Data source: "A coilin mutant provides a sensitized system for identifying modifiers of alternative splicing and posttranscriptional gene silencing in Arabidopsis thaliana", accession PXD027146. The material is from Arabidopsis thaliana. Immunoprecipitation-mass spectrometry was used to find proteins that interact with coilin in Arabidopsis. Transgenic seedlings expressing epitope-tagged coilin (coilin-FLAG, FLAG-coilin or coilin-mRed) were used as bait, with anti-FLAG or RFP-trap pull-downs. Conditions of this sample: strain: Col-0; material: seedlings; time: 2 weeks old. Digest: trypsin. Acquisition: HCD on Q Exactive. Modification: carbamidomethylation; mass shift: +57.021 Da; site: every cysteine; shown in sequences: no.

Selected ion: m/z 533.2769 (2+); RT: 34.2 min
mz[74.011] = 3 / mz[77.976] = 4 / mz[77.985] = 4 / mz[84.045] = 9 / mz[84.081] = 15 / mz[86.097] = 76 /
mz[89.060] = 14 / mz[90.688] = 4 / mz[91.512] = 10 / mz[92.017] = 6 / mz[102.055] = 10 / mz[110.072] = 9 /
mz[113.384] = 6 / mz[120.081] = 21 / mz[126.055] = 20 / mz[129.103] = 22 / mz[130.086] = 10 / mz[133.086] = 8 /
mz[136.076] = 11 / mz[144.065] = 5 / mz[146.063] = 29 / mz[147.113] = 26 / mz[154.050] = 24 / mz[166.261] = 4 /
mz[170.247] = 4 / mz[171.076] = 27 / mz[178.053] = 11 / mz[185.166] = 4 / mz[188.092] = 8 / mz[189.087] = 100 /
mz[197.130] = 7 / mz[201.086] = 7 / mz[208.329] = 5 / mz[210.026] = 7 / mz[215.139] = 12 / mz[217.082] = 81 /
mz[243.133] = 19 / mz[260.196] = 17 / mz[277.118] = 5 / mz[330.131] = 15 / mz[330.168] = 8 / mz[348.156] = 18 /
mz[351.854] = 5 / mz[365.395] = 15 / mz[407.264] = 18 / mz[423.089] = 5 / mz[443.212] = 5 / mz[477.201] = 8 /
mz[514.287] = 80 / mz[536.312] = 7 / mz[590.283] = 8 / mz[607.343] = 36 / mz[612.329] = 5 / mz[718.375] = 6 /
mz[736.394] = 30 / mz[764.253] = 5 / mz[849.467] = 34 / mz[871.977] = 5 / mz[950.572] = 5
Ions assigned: {"189.087": "a2", "217.082": "b2", "86.097": "imm(L/I)", "607.343": "y5", "849.467": "y7", "736.394": "y6", "147.113": "y1", "129.103": "y1-H2O", "120.081": "imm(F)", "243.133": "internal EL", "407.264": "y3", "348.156": "internal AEF", "260.196": "y2", "330.131": "internal EAE", "84.081": "imm(K-NH3)", "215.139": "internal EL-CO", "102.055": "imm(E)", "130.086": "y1-NH3", "84.045": "imm(E-H2O)", "477.201": "internal EAEF", "330.168": "b3", "536.312": "y4", "201.086": "internal EA", "718.375": "y6-H2O", "277.118": "internal EF", "443.212": "internal ELEA"}
Leading candidate: SELEAEFIK
Estimated probability: 0.99
Modified residues: none
Chemical formula: C48H76N10O17
Mass error: +0.2 ppm
Explained intensity: 63%
Bond coverage: 7 of 8
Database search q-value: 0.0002
Neutral mass: 1064.539 Da